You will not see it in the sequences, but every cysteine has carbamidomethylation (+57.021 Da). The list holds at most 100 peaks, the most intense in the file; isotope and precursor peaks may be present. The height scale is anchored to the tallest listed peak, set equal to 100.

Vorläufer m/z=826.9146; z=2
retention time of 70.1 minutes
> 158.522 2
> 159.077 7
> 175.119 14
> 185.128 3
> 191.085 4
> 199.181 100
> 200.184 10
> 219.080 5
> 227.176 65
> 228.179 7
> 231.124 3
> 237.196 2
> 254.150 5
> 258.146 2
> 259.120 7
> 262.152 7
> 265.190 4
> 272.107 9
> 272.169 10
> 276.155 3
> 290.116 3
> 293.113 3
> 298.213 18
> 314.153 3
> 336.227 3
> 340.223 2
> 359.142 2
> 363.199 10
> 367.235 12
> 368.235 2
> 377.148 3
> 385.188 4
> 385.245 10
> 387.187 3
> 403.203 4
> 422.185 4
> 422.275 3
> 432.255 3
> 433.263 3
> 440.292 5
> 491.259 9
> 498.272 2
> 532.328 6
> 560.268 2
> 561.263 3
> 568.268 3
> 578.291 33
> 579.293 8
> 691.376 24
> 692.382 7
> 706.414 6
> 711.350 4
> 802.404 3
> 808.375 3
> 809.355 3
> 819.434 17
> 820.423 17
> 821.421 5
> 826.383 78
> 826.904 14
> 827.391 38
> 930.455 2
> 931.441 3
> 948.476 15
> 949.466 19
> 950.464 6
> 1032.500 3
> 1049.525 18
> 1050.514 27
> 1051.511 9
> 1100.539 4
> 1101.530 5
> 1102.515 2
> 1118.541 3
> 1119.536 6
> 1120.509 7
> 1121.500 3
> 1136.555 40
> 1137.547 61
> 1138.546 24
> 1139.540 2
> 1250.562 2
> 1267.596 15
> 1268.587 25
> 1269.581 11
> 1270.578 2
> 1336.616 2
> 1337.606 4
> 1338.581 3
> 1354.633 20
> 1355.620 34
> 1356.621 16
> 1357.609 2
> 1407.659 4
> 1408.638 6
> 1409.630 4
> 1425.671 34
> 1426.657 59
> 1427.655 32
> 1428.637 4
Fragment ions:
m/z 159.077: internal AS
m/z 175.119: y1
m/z 185.128: internal IA
m/z 191.085: internal SM-CO
m/z 199.181: a2
m/z 200.184: a2 13C
m/z 219.080: internal SM
m/z 227.176: b2
m/z 228.179: b2 13C
m/z 262.152: y2
m/z 272.107: internal ASM-H2O
m/z 290.116: internal ASM
m/z 298.213: b3
m/z 363.199: y3
m/z 367.235: b4-H2O
m/z 368.235: b4-H2O 13C
m/z 377.148: internal ASMS
m/z 385.245: b4
m/z 403.203: internal IASM
m/z 491.259: y4
m/z 498.272: b5-H2O
m/z 560.268: y10-NH3++
m/z 561.263: y5-NH3
m/z 578.291: y5
m/z 579.293: y5 13C
m/z 691.376: y6
m/z 692.382: y6 13C
m/z 802.404: y7-NH3
m/z 819.434: y7
m/z 931.441: y8-NH3
m/z 948.476: y8
m/z 1032.500: y9-NH3
m/z 1049.525: y9
m/z 1118.541: y10-H2O
m/z 1119.536: y10-NH3
m/z 1136.555: y10
m/z 1250.562: y11-NH3
m/z 1267.596: y11
m/z 1336.616: y12-H2O
m/z 1337.606: y12-NH3
m/z 1354.633: y12
m/z 1407.659: y13-H2O
m/z 1408.638: y13-NH3
m/z 1409.630: y13-NH3 13C
m/z 1425.671: y13
Best match: LIASMSTEQLSQTSR selected as M+1 (prob. 0.60); or LIASMSTEQ(deam)LSQTSR (prob. 0.25)
The extra dalton could be deamidation or an isotope peak.

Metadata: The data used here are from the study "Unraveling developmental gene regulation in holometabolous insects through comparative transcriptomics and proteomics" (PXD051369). Material from Bombyx mori was analysed. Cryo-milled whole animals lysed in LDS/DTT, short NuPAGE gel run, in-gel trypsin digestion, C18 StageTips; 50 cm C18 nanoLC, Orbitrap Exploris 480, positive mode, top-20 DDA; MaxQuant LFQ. The sample: material: whole animal; time: egg, freshly laid (white); stage: egg. The protein sample was treated with trypsin for digestion. Fragmentation by HCD; spectra measured on Orbitrap Exploris 480.